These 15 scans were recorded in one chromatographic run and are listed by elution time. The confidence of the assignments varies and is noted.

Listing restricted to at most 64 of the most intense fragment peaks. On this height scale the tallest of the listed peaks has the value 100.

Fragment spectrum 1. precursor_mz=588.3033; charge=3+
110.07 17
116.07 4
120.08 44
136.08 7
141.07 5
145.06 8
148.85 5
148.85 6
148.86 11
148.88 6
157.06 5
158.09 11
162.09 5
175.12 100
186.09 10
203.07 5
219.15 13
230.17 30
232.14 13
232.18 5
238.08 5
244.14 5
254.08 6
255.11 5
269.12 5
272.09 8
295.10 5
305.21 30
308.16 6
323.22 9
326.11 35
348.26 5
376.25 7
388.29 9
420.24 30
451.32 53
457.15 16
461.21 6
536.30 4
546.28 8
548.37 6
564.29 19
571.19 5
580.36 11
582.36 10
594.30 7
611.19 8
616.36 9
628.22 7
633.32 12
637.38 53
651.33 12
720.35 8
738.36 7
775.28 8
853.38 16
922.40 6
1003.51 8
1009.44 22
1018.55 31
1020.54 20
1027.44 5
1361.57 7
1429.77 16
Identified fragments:
m/z 305.21: whole tag
m/z 420.24: b1+
m/z 451.32: y1+
m/z 536.30: a3+
m/z 546.28: b3-H2O+
m/z 564.29: b3+
m/z 580.36: y2+
m/z 633.32: b4-H2O+
m/z 637.38: y3+
m/z 651.33: b4+
m/z 720.35: b5-H2O+
m/z 738.36: b5+
m/z 853.38: b6+
m/z 922.40: b7-H2O+
m/z 1009.44: b8-H2O+
m/z 1027.44: b8+
Match: (tmtpro)-N(deam)GSSSDSSVGEK(tmtpro) (prob. 0.99)

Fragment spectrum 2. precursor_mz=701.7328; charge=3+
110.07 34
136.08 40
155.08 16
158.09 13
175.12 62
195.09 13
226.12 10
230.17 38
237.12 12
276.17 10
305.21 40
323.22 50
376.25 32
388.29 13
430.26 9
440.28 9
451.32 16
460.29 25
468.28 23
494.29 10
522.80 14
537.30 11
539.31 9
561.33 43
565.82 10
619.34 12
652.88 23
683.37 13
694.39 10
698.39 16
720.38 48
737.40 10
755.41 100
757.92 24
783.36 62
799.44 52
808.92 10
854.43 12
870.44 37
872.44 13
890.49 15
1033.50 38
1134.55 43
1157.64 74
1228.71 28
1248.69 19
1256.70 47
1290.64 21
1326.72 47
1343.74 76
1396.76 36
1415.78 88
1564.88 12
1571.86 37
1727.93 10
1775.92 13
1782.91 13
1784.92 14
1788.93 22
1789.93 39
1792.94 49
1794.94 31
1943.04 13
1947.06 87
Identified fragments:
m/z 136.08: immonium Y
m/z 158.09: y1-NH3+
m/z 175.12: y1+
m/z 305.21: whole tag
m/z 376.25: b1+
m/z 539.31: b2+
m/z 652.88: b6++
m/z 799.44: y7+
m/z 854.43: b5-H2O+
m/z 872.44: b5+
m/z 1564.88: y11+
m/z 1727.93: y12+
Match: (tmtpro)-AYGFEK(tmtpro)PSAIQQR (prob. 0.70); alternatively none of these (prob. 0.30)

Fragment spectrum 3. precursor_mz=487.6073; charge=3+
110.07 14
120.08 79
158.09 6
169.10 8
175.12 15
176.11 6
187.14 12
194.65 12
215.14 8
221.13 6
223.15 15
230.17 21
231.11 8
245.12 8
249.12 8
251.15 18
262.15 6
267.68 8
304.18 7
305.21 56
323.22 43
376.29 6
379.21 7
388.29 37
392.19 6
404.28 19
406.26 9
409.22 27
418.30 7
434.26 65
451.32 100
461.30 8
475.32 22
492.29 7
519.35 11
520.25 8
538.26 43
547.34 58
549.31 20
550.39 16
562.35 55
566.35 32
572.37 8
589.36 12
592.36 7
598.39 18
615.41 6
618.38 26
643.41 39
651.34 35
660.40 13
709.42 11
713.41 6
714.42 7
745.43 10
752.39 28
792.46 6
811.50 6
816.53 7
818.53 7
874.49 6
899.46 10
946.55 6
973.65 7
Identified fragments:
m/z 120.08: immonium F
m/z 158.09: y1-NH3+
m/z 175.12: y1+
m/z 245.12: y2-NH3+
m/z 262.15: y2+
m/z 305.21: whole tag
m/z 392.19: y3-NH3+
m/z 409.22: y3+
m/z 520.25: y4-H2O+
m/z 538.26: y4+
m/z 562.35: b2+
m/z 651.34: y5+
m/z 709.42: b3+
m/z 752.39: y6+
m/z 792.46: b4-H2O+
m/z 899.46: y7+
Match: K(tmtpro)EFTLEFSR (prob. 0.95)

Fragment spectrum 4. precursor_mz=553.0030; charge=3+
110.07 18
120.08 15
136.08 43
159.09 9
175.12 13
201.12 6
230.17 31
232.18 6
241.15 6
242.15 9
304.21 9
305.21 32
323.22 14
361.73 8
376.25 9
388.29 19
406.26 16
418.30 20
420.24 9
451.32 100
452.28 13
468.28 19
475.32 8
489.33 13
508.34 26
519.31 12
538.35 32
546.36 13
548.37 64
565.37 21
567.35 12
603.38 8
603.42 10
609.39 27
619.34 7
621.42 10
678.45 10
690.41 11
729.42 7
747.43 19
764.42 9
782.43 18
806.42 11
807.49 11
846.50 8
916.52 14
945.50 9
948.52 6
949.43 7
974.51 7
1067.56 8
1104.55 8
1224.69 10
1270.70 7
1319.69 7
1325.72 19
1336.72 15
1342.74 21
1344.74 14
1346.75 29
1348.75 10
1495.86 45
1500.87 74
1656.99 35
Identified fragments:
m/z 120.08: immonium F
m/z 304.21: y2++
m/z 305.21: whole tag
m/z 361.73: y3++
m/z 451.32: y1+
m/z 452.28: b1+
m/z 565.37: b2+
m/z 678.45: b3+
m/z 807.49: b4+
m/z 1656.99: prec+
Match: (tmtpro)-FLIEQN(deam)RK(tmtpro) (prob. 0.98)

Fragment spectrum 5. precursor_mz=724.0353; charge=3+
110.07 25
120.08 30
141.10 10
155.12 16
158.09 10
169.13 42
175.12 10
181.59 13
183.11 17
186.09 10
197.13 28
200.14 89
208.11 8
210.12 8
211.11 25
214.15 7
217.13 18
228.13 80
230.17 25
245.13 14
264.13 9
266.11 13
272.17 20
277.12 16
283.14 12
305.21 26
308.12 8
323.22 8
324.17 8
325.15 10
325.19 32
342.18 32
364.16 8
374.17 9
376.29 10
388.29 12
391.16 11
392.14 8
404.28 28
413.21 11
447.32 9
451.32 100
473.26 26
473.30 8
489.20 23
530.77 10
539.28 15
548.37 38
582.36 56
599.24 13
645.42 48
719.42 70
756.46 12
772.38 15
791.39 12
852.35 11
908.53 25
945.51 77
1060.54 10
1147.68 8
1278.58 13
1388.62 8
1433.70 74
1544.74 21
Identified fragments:
m/z 110.07: immonium H
m/z 120.08: immonium F
m/z 158.09: internal NA-CO
m/z 169.13: internal PV-CO
m/z 186.09: internal NA
m/z 197.13: internal PV
m/z 200.14: a2+
m/z 210.12: b2-H2O+
m/z 211.11: b2-NH3+
m/z 217.13: internal PF-CO
m/z 228.13: b2+
m/z 245.13: internal PF
m/z 277.12: internal FE
m/z 283.14: internal NAP
m/z 305.21: whole tag
m/z 324.17: b3-H2O+
m/z 325.15: b3-NH3+
m/z 325.19: internal PVQ
m/z 342.18: b3+
m/z 364.16: internal PEH
m/z 374.17: internal PFE
m/z 392.14: internal FED
m/z 413.21: b4+
m/z 451.32: y1+
m/z 473.26: y5++
m/z 489.20: internal PFED
m/z 530.77: y6++
m/z 582.36: y2+
m/z 719.42: y3+
m/z 772.38: y10-H2O++
m/z 945.51: y5+
m/z 1060.54: y6+
m/z 1433.70: y9+
m/z 1544.74: y10-NH3+
Match: NLNAPVQPFEDPEHMK(tmtpro) (prob. 0.99)

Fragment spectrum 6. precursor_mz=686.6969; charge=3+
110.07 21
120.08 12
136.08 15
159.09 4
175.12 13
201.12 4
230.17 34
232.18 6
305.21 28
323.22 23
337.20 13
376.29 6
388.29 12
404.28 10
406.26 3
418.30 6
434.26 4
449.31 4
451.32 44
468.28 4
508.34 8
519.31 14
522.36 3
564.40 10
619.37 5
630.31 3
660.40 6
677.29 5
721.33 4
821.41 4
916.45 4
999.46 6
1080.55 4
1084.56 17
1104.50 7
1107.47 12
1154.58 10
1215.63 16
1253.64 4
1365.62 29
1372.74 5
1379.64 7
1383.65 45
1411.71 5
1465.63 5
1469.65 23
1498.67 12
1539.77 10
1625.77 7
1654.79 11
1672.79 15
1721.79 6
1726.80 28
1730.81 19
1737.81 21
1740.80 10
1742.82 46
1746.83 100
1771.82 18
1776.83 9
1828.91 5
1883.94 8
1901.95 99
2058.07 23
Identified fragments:
m/z 120.08: immonium F
m/z 136.08: immonium Y
m/z 305.21: whole tag
m/z 376.29: a1+
m/z 404.28: b1+
m/z 451.32: y1+
m/z 508.34: y2+
m/z 519.31: b2+
m/z 619.37: a3+
m/z 1154.58: y7+
m/z 1253.64: y8+
m/z 1411.71: y10+
m/z 1539.77: y11+
m/z 1654.79: y12+
m/z 2058.07: prec+
Match: (tmtpro)-VDQSAVGFEYQGK(tmtpro) + a sodium ion in place of a proton (+21.982 Da) (site open) (prob. 0.75); alternatively none of these (prob. 0.25)

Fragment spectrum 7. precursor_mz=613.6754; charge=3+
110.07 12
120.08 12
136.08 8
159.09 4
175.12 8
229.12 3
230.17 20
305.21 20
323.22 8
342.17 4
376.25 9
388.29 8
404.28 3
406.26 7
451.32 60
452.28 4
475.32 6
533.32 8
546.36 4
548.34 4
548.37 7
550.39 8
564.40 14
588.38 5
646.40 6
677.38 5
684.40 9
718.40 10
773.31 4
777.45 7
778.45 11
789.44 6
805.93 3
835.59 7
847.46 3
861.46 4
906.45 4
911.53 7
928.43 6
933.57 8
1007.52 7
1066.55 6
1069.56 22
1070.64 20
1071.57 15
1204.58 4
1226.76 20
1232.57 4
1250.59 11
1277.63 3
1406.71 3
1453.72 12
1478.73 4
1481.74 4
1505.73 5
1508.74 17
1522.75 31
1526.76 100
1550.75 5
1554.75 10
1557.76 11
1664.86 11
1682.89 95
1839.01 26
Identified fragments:
m/z 120.08: immonium F
m/z 305.21: whole tag
m/z 406.26: b1+
m/z 451.32: y1+
m/z 548.34: b3+
m/z 564.40: y2+
m/z 677.38: b4+
m/z 928.43: b6+
m/z 1839.01: prec+
Match: (tmtpro)-TAAENDFVTLK(tmtpro) and a sodium ion in place of a proton (+21.982 Da), position not fixed by the fragments (prob. 0.40); alternatively none of these (prob. 0.60)

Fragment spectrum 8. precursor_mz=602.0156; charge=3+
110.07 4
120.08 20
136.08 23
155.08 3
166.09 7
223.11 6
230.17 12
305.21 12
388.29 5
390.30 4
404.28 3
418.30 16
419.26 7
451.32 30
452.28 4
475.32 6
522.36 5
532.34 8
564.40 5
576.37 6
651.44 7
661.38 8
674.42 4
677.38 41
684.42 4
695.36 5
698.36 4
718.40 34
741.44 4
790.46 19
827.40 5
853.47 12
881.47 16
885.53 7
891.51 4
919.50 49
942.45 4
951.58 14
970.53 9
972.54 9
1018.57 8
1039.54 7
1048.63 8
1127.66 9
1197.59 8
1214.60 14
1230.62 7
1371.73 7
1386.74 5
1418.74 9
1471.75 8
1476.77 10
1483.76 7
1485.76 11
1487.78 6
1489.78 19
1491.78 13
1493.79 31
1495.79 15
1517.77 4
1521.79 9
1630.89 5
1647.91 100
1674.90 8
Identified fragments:
m/z 305.21: whole tag
m/z 390.30: a1+
m/z 418.30: b1+
m/z 451.32: y1+
m/z 677.38: b4+
m/z 790.46: b5+
m/z 885.53: y5+
m/z 891.51: a6+
m/z 919.50: b6+
m/z 1018.57: b7+
m/z 1127.66: y7+
m/z 1386.74: y10+
Match: (tmtpro)-ISGDLEVLAEK(tmtpro) with a sodium ion in place of a proton (+21.982 Da) (unlocalised) (prob. 0.90)

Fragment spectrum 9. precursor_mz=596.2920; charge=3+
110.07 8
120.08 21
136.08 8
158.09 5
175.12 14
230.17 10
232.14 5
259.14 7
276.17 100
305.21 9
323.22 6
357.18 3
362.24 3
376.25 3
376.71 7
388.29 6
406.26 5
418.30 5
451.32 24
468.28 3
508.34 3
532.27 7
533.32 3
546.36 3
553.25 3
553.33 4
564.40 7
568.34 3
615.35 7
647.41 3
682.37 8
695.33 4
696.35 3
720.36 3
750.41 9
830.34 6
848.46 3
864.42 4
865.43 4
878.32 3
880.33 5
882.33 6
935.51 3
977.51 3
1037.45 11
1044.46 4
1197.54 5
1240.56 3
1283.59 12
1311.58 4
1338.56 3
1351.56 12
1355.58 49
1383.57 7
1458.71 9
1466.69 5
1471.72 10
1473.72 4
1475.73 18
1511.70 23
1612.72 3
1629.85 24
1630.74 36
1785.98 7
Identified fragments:
m/z 120.08: immonium F
m/z 158.09: y1-NH3+
m/z 175.12: y1+
m/z 259.14: y2-NH3+
m/z 276.17: y2+
m/z 305.21: whole tag
m/z 406.26: b1+
m/z 553.25: y9++
m/z 553.33: b2+
m/z 682.37: b3+
m/z 750.41: y6+
m/z 1037.45: b6+
m/z 1511.70: b10+
Match: (tmtpro)-TFEMSDFIVDTR with a sodium ion in place of a proton (+21.982 Da); the site is not settled (prob. 0.90)

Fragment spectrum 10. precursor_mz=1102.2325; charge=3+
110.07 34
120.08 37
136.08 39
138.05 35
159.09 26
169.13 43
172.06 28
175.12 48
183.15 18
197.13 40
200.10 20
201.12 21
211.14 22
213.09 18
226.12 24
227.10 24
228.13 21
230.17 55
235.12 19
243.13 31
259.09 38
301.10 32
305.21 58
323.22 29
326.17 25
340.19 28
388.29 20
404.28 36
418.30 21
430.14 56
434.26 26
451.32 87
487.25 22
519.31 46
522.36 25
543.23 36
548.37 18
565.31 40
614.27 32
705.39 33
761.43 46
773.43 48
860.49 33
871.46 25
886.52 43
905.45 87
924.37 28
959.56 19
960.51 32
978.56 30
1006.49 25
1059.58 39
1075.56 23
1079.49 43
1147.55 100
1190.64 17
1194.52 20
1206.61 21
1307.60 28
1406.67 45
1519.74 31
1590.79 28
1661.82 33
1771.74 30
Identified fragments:
m/z 159.09: immonium W
m/z 305.21: whole tag
m/z 404.28: b1+
m/z 451.32: y1+
m/z 522.36: y2+
m/z 761.43: b4+
m/z 860.49: b5+
m/z 959.56: b6+
m/z 978.56: y6+
m/z 1190.64: y8+
Match: (tmtpro)-VWGNVVTVEWADPVEEPDPEVMAK(tmtpro) (prob. 0.80); alternatively none of these (prob. 0.20)

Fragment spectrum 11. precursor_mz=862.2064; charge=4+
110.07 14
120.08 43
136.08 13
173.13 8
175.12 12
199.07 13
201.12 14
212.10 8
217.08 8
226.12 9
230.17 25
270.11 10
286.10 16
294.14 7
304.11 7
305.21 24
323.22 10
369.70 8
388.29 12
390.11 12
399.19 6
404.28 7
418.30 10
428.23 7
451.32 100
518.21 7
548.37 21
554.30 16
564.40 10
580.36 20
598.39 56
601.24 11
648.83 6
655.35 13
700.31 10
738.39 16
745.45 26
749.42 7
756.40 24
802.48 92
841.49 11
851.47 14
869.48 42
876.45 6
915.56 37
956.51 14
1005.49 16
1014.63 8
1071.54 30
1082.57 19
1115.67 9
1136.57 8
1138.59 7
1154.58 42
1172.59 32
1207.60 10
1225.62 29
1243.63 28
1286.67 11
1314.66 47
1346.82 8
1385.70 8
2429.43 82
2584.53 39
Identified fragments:
m/z 120.08: immonium F
m/z 173.13: internal LS-CO
m/z 199.07: internal DT-H2O
m/z 201.12: internal LS
m/z 217.08: internal DT
m/z 226.12: internal GPA
m/z 286.10: internal SDT-H2O
m/z 304.11: internal SDT
m/z 305.21: whole tag
m/z 369.70: b8-H2O++
m/z 451.32: y1+
m/z 554.30: b6+
m/z 598.39: y2+
m/z 648.83: b14-H2O++
m/z 655.35: b7+
m/z 738.39: b8-H2O+
m/z 745.45: y3+
m/z 756.40: b8+
m/z 802.48: y4+
m/z 841.49: a9+
m/z 851.47: b9-H2O+
m/z 869.48: b9+
m/z 915.56: y5+
m/z 956.51: b10+
m/z 1014.63: y6+
m/z 1071.54: b11+
m/z 1115.67: y7+
m/z 1154.58: b12-H2O+
m/z 1172.59: b12+
m/z 1225.62: b13-H2O+
m/z 1243.63: b13+
m/z 1286.67: a14+
m/z 1314.66: b14+
m/z 1385.70: b15+
Match: RTGPAATTLSDTAAAESLVDSSEVTVIGFFK(tmtpro) (prob. 0.99)

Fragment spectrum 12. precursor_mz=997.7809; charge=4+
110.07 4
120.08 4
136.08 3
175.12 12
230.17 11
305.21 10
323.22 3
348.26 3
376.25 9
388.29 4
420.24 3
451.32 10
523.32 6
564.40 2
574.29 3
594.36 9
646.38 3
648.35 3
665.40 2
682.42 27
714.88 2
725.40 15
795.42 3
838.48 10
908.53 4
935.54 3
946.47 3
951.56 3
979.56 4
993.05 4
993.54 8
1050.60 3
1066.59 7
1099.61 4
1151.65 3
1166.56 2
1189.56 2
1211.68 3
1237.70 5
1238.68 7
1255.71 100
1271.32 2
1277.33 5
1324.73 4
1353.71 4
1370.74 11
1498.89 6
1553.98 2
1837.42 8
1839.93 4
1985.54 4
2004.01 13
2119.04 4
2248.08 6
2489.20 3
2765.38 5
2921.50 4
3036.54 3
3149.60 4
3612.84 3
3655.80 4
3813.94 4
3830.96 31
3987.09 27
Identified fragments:
m/z 120.08: immonium F
m/z 175.12: y1+
m/z 305.21: whole tag
m/z 348.26: a1+
m/z 376.25: b1+
m/z 523.32: b2+
m/z 594.36: b3+
m/z 665.40: y6-NH3+
m/z 682.42: y6+
m/z 725.40: b4+
m/z 838.48: b5+
m/z 908.53: y8-NH3+
m/z 935.54: b11++
m/z 951.56: b6+
m/z 979.56: y9-NH3+
m/z 993.05: b12++
m/z 993.54: b12++ M+1
m/z 1050.60: y10-NH3+
m/z 1066.59: b7+
m/z 1151.65: y11-NH3+
m/z 1237.70: y12-H2O+
m/z 1238.68: y12-NH3+
m/z 1255.71: y12+
m/z 1353.71: y13-NH3+
m/z 1370.74: y13+
m/z 1498.89: b8+
m/z 2004.01: y19+
m/z 2119.04: y20+
m/z 2248.08: y21+
m/z 3612.84: y30+
Match: (tmtpro)-AFAMIIDK(tmtpro)LEEDINSSMTN(deam)STAASRPPVTLR (prob. 0.99)

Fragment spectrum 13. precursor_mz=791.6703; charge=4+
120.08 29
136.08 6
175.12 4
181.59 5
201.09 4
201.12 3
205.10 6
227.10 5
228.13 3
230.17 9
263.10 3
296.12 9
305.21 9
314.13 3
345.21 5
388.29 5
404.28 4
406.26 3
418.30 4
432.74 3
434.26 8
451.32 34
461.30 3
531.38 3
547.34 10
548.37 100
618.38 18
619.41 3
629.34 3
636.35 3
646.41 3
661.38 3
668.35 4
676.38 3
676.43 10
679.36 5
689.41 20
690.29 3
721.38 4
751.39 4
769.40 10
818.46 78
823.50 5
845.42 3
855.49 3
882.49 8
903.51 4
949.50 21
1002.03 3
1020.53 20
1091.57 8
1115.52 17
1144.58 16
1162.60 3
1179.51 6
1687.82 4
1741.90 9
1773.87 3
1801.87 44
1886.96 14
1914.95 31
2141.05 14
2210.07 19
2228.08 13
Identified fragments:
m/z 120.08: immonium F
m/z 201.09: internal AE
m/z 201.12: internal SI
m/z 205.10: internal FG
m/z 227.10: internal PE
m/z 228.13: internal LN
m/z 296.12: internal PES-H2O
m/z 305.21: whole tag
m/z 314.13: internal PES
m/z 406.26: a1+
m/z 434.26: b1+
m/z 451.32: y1+
m/z 547.34: b2+
m/z 548.37: y2+
m/z 618.38: b3+
m/z 619.41: y3+
m/z 676.43: y4+
m/z 689.41: b4+
m/z 818.46: b5+
m/z 823.50: y5+
m/z 949.50: b6+
m/z 1020.53: b7+
m/z 1091.57: b8+
m/z 1162.60: b9+
m/z 1687.82: b13+
m/z 1741.90: y13+
m/z 1773.87: a14+
m/z 1801.87: b14+
m/z 1886.96: a15+
m/z 1914.95: b15+
m/z 2141.05: b17+
m/z 2210.07: b18-H2O+
m/z 2228.08: b18+
Match: (tmtpro)-ELAAEMAAAFLNENLPESIFGAPK(tmtpro), carrying a sodium ion in place of a proton (+21.982 Da) at an undetermined site (prob. 0.90)

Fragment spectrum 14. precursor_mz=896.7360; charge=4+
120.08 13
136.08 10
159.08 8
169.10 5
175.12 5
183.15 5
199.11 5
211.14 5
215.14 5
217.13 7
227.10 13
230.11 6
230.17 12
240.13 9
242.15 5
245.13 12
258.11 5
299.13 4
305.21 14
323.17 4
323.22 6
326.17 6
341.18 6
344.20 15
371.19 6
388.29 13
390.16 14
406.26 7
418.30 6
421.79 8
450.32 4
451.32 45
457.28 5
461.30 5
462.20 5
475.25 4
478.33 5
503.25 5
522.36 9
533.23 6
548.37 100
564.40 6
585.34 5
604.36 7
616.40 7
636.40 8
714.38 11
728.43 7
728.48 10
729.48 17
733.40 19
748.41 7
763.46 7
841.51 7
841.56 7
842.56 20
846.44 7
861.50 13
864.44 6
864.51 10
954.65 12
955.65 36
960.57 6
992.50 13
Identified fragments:
m/z 120.08: immonium F
m/z 136.08: immonium Y
m/z 159.08: b2+
m/z 230.11: b3+
m/z 242.15: internal ALG
m/z 299.13: b4-H2O+
m/z 305.21: whole tag
m/z 344.20: internal PFV
m/z 371.19: internal LQE
m/z 390.16: internal PEY
m/z 451.32: y1+
m/z 457.28: internal LPFV
m/z 462.20: b5-H2O+
m/z 503.25: internal LPEY
m/z 533.23: b6-H2O+
m/z 548.37: y2+
m/z 585.34: internal PFVLQ
m/z 714.38: internal PFVLQE
m/z 763.46: y4+
m/z 864.51: y5+
m/z 960.57: y6-NH3+
Match: SAASYALGSISVGNLPEYLPFVLQEITSQPK(tmtpro) (prob. 0.60); alternatively none of these (prob. 0.40)

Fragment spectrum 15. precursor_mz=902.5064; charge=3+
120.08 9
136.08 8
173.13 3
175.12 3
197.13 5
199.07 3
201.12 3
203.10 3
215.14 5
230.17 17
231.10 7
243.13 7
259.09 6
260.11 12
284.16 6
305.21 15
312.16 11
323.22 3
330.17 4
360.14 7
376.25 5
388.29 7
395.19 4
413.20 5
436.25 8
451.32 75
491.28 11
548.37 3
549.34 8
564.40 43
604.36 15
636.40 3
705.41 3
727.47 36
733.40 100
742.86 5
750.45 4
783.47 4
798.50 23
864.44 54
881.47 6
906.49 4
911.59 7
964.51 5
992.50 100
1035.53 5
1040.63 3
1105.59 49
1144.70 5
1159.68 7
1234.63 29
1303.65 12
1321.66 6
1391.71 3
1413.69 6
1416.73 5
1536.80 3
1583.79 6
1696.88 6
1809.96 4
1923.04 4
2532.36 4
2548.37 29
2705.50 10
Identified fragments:
m/z 120.08: immonium F
m/z 305.21: whole tag
m/z 436.25: b1+
m/z 451.32: y1+
m/z 549.34: b2+
m/z 636.40: y3+
m/z 783.47: y4+
m/z 906.49: b5+
m/z 1035.53: b6+
m/z 1413.69: b9+
m/z 1583.79: b11+
m/z 1696.88: b12+
m/z 1809.96: b13+
m/z 1923.04: b14+
m/z 2705.50: prec+
Match: (tmtpro)-MLLEDELQDAVLLLFANK(tmtpro) with a sodium ion in place of a proton (+21.982 Da); the site is not settled (prob. 0.90)

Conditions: Sample from Mus musculus. Sample conditions: material: chondrocytes; extract: total protein (unenriched); fraction: 02. Enzyme used for proteolysis: trypsin. For these measurements the instrument was Orbitrap Fusion Lumos.